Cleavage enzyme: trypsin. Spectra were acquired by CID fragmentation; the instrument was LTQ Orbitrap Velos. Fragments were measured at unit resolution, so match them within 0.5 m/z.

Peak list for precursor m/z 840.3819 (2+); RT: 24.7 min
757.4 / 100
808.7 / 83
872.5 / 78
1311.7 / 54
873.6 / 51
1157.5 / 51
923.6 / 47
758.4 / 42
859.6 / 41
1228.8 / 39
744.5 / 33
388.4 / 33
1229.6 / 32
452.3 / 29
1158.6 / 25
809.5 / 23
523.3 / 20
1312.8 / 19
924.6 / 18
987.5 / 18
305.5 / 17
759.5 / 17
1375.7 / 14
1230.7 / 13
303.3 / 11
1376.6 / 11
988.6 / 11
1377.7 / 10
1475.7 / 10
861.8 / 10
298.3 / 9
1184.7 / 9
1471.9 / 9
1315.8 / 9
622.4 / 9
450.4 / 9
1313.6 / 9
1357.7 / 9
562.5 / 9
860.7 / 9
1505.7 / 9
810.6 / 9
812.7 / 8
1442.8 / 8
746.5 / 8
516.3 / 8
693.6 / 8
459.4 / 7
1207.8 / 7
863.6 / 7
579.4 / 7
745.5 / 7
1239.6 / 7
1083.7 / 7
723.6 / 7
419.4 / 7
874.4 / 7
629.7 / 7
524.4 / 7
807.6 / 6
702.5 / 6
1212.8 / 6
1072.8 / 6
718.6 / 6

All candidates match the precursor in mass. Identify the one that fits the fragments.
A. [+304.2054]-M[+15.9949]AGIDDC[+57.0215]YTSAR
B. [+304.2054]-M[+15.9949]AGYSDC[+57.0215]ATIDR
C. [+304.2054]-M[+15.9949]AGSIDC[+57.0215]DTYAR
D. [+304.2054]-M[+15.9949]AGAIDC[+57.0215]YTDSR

It's A: [+304.2054]-M[+15.9949]AGIDDC[+57.0215]YTSAR. The number of matched b and y ions is 13 for A, 6 for B, 7 for C and 6 for D.

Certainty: 0.98
Peak identities:
452.3	b1
523.3	b2
524.4	b2 iso1
562.5	b3-H2O
693.6	b4
757.4	y6
758.4	y6 iso1
808.7	b5
809.5	b5 iso1
872.5	y7
873.6	y7 iso1
923.6	b6
924.6	b6 iso1
987.5	y8
988.6	y8 iso1
1083.7	b7
1157.5	y10
1158.6	y10 iso1
1228.8	y11
1229.6	y11 iso1
1505.7	b11